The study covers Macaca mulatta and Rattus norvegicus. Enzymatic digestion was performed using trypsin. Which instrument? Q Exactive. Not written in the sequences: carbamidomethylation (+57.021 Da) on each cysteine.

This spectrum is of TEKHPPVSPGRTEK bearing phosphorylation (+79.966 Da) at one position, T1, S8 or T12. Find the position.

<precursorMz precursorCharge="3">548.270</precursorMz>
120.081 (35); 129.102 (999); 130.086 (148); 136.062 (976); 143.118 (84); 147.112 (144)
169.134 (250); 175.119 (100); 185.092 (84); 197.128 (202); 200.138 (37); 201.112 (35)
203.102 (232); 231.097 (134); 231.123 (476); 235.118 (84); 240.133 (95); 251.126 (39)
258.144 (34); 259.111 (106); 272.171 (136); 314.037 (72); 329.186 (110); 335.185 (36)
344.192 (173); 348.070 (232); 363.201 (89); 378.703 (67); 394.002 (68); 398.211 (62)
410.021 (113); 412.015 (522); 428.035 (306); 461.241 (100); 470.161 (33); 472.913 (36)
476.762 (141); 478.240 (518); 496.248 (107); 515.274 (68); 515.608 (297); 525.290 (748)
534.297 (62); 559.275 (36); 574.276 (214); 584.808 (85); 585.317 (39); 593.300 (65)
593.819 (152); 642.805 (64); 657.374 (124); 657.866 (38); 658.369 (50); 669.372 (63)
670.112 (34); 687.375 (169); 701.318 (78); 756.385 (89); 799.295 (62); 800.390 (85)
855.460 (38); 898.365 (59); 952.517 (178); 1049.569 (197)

The modification is on S8: TEKHPPVS[Phospho]PGRTEK. With the modification on S8 there is a fit to y6^2 at 344.192 and y6 at 687.375; with it on T12 there is not. The modification must be on S8, not on T1, to fit b2 at 231.097, b4 at 496.248 and y10^2 at 574.276.

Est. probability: 99%
Peak labels: 129.102: y1-18, 130.086: y1-17, 147.112: y1, 169.134: internal-PV-28, 197.128: internal-PV, 203.102: a2, 231.097: b2, 235.118: internal-HP, 258.144: y2-18, 335.185: y6-18^2, 344.192: y6^2, 378.703: y7-98^2, 476.762: y9-98^2, 478.240: b4-18, 496.248: b4, 515.608: p-98^3, 525.290: y10-98^2, 574.276: y10^2, 584.808: b11-98^2, 593.300: b5, 593.819: y11-98^2, 642.805: y11^2, 657.866: y12-98^2, 658.369: y12-98^2 isotope, 669.372: y6-18, 687.375: y6, 855.460: y8-98, 952.517: y9-98, 1049.569: y10-98